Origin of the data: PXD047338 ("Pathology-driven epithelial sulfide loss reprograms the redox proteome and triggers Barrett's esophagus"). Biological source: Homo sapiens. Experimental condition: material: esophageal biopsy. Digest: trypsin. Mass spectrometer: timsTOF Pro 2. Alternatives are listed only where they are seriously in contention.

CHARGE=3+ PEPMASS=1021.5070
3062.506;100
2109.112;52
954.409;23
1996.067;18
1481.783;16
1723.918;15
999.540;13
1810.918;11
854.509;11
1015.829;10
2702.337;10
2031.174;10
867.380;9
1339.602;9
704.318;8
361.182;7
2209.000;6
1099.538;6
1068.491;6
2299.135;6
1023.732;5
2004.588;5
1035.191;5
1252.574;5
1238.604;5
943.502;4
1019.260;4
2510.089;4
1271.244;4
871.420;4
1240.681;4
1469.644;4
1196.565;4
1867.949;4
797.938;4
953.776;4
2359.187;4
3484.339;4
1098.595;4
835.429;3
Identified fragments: y3 (361.182), y6 (704.318), y7 (867.380), y8 (954.409), y11 (1252.574), y12 (1339.602), y20 (2209.000), b8 (854.509), b14 (1481.783), b15(2+) (797.938), b16 (1723.918), b17 (1810.918), b18 (1867.949), b20 (2109.112), b22 (2359.187), b25 (2702.337), precursor-NH3(3+) (1015.829), precursor (3062.506)
Plausible peptides:
#1 LVDSGILRPSTVNELESGQISYDEVGER: 90%
PTMs: none; Chemical formula: C130H212N36O49; Calculated mass: 3061.5204 Da; Bonds covered: 10 of 27; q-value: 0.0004; Source protein: Desmoplakin (DSP, P15924); Location: 2222-2249; Protein's organism: Homo sapiens; Precursor neutral mass: 3061.499 Da; Termini: one end was not made by the enzyme